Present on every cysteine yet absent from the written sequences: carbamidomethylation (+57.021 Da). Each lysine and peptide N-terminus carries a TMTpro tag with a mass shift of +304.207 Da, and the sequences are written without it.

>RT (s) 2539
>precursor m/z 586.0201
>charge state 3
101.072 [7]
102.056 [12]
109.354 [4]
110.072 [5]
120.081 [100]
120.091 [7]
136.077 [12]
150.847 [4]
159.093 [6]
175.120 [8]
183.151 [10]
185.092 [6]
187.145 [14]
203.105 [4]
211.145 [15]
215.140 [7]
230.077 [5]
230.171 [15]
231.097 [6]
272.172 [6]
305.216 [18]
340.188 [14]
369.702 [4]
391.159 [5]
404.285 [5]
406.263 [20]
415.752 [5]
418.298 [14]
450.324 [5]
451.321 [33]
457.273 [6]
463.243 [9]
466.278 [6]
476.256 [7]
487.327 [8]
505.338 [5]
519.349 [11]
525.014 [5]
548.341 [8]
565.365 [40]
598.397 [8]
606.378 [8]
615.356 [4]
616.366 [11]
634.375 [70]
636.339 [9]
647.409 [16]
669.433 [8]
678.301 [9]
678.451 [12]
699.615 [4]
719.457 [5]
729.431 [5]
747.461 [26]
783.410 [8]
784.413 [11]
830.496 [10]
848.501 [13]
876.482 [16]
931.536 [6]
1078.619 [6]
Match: ISELTTEINK, confident, 99%
Modified residues: only the fixed ones
Theoretical neutral mass: 1755.0275 Da
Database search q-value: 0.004
From protein: Intraflagellar transport protein 74 homolog (Ift74, Q8BKE9)
Species: Mus musculus
Fragment matches: 634.38 b(3), 565.37 y(2), 451.32 y(1), 747.46 b(4), 305.22 cleaved tag, 418.30 b(1), 848.50 b(5), 102.06 imm E, 678.45 y(3), 616.37 b(3)-18, 830.50 b(5)-18, 606.38 a(3), 548.34 y(2)-17, 487.33 b(2)-18, 931.54 b(6)-18, 505.34 b(2)

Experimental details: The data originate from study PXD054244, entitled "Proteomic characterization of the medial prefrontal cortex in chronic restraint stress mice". Source species: Mus musculus. Experimental condition: material: medial prefrontal cortex. Peptides were produced with trypsin as the protease. These spectra were measured on Orbitrap Fusion Lumos.